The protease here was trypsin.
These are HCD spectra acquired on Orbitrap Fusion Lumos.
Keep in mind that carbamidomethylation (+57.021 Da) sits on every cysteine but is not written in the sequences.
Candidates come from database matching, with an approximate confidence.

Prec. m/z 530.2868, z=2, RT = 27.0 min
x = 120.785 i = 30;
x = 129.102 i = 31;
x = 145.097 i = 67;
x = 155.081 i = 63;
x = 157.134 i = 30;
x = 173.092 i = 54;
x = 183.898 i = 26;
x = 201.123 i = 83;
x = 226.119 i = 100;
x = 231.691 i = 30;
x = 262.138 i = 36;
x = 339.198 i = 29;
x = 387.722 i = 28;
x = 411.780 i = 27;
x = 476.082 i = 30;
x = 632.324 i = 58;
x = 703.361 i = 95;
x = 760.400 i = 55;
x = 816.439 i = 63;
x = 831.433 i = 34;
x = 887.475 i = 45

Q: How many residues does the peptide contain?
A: Length: 11 residues.

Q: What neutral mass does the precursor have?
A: 1058.559 Da, calculated as (m/z − 1.00728) × 2.

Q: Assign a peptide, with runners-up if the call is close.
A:
- ATALAAEAVDK, 0.99

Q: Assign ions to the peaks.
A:
m/z 226.119: b3-H2O
m/z 703.361: y7
m/z 145.097: a2
m/z 816.439: y8
m/z 155.081: b2-H2O
m/z 632.324: y6
m/z 173.092: b2
m/z 887.475: y9
m/z 262.138: y2
m/z 129.102: y1-H2O
m/z 339.198: b4-H2O

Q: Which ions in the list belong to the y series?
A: y2, y6, y7, y8 and y9.